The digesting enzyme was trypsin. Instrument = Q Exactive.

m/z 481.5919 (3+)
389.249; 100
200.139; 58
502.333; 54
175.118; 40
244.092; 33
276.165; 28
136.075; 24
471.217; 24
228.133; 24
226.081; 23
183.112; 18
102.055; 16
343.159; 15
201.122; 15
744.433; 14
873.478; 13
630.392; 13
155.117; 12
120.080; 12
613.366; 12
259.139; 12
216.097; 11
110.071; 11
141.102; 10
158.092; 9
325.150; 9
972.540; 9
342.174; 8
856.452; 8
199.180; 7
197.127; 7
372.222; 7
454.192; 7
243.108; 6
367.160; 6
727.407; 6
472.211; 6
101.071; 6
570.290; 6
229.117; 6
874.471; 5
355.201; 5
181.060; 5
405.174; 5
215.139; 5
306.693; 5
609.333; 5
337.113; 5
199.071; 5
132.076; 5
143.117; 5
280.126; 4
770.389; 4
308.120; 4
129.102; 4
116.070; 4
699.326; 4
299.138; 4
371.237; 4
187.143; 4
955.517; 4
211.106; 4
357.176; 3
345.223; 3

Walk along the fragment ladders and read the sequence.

Precursor (3+) at m/z 481.5919: neutral mass 1441.754 Da.

Start at 19.018 (water plus a proton) and follow the y series from the C-terminus:
y1 175.118: +156.100 = R
y2 276.165: +101.047 = T
y3 389.249: +113.084 = L/I
y4 502.333: +113.084 = L/I
y5 630.392: +128.059 = Q
y6 744.433: +114.041 = N
y7 873.478: +129.045 = E
y8 972.540: +99.062 = V
Gap from the last y ion to MH+: 470.22 = a gap that this step does not resolve

b-ion ladder, read starting at the N-terminus, from a single proton (1.007):
b2 228.133: +227.126 = a mass that would fit A + R, or L/I + N, or Q + V
b3 342.174: +114.041 = N
b4 471.217: +129.043 = E
b5 570.290: +99.073 = V
b6 699.326: +129.036 = E

Putting the steps together: {227.126}NEVENQLLTR. This is not a full sequence. Each L may be isoleucine.

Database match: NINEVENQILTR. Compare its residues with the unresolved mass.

Gap 227.126 -> NI (227.127)
Peptide mass: 1441.753 Da (calculated).

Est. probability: 99%
Matched peaks: 101.071 imm. Q, 102.055 imm. E, 158.092 y1-NH3+, 175.118 y1+, 187.143 LT-CO internal, 197.127 LT-H2O internal, 200.139 a2+, 201.122 EV-CO internal, 211.106 b2-NH3+, 215.139 LT internal, 216.097 NE-CO internal, 226.081 NE-H2O internal, 228.133 b2+, 229.117 EV internal, 243.108 NQ internal, 244.092 NE internal, 259.139 y2-NH3+, 276.165 y2+, 306.693 y5-H2O++, 325.150 b3-NH3+, 342.174 b3+, 343.159 NEV internal, 357.176 INE internal, 371.237 y3-H2O+, 372.222 y3-NH3+, 389.249 y3+, 454.192 b4-NH3+, 471.217 b4+, 502.333 y4+, 570.290 b5+, 613.366 y5-NH3+, 630.392 y5+, 699.326 b6+, 727.407 y6-NH3+, 744.433 y6+, 856.452 y7-NH3+, 873.478 y7+, 955.517 y8-NH3+, 972.540 y8+